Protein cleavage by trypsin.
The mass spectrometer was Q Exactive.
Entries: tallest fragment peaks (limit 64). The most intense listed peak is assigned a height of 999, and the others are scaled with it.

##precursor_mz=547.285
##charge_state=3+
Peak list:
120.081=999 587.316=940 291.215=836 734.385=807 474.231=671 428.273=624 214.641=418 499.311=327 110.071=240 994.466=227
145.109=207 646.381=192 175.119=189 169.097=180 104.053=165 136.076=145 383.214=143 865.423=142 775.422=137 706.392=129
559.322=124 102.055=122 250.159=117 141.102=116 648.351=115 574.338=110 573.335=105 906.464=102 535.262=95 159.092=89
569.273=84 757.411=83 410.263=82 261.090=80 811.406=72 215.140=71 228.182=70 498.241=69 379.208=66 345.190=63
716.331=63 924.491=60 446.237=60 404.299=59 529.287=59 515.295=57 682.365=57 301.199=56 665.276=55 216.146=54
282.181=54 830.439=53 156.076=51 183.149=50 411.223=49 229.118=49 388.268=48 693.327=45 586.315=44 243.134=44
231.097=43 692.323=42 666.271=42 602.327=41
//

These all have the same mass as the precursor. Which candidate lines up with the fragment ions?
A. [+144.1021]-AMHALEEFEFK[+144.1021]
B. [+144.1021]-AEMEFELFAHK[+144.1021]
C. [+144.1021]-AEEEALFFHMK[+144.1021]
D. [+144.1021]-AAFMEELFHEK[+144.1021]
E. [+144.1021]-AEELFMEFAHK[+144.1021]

E - [+144.1021]-AEELFMEFAHK[+144.1021]. Match counts for b and y ions: 2 for A, 9 for B, 6 for C, 2 for D and 15 for E.

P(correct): 0.99
Peaks accounted for: F immonium at 120.081, b4 at 587.316, y1 at 291.215, b5 at 734.385, b3 at 474.231, y2 at 428.273, y2++ at 214.641, y3 at 499.311, H immonium at 110.071, b7 at 994.466, whole tag at 145.109, y4 at 646.381, M immonium at 104.053, b6 at 865.423, y5 at 775.422, a5 at 706.392, a4 at 559.322, E immonium at 102.055, y3++ at 250.159, y6 at 906.464, y5-H2O at 757.411, y2-H2O at 410.263, internal ME at 261.090, internal EL-CO at 215.140, y5-H2O++ at 379.208, b2 at 345.190, a3 at 446.237, b1 at 216.146, internal EL at 243.134